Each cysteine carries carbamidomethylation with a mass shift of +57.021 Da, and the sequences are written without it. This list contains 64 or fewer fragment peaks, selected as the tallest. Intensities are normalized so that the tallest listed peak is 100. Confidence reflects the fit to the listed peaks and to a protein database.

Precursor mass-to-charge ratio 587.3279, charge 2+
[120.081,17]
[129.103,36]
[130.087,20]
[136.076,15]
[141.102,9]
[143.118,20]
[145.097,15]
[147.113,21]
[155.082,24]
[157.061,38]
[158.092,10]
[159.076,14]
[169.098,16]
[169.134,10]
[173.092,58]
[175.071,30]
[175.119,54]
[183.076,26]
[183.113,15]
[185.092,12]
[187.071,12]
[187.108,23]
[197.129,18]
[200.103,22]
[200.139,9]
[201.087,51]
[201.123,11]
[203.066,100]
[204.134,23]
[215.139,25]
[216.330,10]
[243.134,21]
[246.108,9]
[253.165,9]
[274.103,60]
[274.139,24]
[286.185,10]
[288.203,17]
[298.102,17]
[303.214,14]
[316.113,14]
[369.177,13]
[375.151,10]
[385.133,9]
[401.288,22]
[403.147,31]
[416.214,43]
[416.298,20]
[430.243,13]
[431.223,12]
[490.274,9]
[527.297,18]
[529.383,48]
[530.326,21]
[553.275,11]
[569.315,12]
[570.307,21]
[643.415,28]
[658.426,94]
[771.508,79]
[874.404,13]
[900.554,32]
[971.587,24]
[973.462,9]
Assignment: SDAEIELLRK (prob. 99%)
Modified residues: none; Explained intensity: 42%; Bond coverage: 8 of 9; Protein match: Xaa-Pro aminopeptidase (pepP, B4F0P2); Position in protein: 175-184; Observed mass: 1172.641 Da; Order not fixed by the main ion series: S1-D2
Interpreted peaks:
129.10 → y1-18
130.09 → y1-17
147.11 → y1
175.07 → a2
203.07 → b2
246.11 → a3
274.10 → b3
286.19 → y2-17
303.21 → y2
375.15 → a4
385.13 → b4-18
403.15 → b4
416.30 → y3
529.38 → y4
658.43 → y5
771.51 → y6
900.55 → y7
971.59 → y8
Probable co-eluting peptide: EADVTAAQVASYHPDGK, charge 3, m/z 586.95; its peaks: b2 201.09, y2 204.13, b3 316.11, y4 416.21, y5 553.28, y8 874.40

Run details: Organisms in this study: Candida albicans and Proteus mirabilis HI4320. Recorded for this sample: strain: HI4320; medium: KBM cell culture medium; treatment: none (unconditioned medium); time: 5 h. The proteins had been digested by trypsin. Instrument of acquisition: Q Exactive HF.